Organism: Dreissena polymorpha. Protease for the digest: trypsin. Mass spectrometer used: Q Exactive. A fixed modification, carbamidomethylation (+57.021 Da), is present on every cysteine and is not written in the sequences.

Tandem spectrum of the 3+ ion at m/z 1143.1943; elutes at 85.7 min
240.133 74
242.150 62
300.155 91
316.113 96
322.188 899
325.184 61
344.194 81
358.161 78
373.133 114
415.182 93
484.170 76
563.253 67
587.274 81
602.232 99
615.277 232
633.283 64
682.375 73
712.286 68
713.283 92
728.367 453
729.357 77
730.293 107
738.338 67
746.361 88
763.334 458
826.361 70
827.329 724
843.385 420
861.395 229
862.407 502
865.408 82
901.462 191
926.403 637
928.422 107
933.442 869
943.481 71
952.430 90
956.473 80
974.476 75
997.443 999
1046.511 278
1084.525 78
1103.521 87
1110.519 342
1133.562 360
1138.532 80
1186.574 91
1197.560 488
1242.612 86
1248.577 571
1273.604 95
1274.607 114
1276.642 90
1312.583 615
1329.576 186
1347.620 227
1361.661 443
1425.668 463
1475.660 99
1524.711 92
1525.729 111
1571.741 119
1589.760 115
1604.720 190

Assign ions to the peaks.
y2 at 322.188; y5 at 713.283; y6 at 827.329; y7 at 926.403; y8 at 997.443; y9 at 1110.519; y10 at 1197.560; y11 at 1312.583; y12 at 1425.668; y13 at 1524.711; b5 at 633.283; b6 at 746.361; b7 at 861.395; b8 at 974.476; b9 at 1103.521; b11 at 1347.620; b12 at 1475.660; b12++ at 738.338; b16++ at 952.430; y6-CH4SO at 763.334; y7-CH4SO at 862.407; y8-CH4SO at 933.442; y10-CH4SO at 1133.562; y11-CH4SO at 1248.577; y12-CH4SO at 1361.661; b2-H2O at 240.133; b5-H2O at 615.277; b6-CH4SO at 682.375; b6-H2O at 728.367; b6-NH3 at 729.357; b7-H2O at 843.385; b8-H2O at 956.473; b11-H2O at 1329.576; b13-NH3 at 1571.741; b22-H2O++ at 1242.612; internal QI at 242.150; internal IDA at 300.155; internal DAE at 316.113; internal DLE at 358.161; internal DEQ at 373.133; internal DAEV at 415.182

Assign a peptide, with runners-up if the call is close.
EKM[Oxidation]DLIDLEDEQIDAEVLDSLAVNM[Oxidation]EDFR
Posterior probability: 99%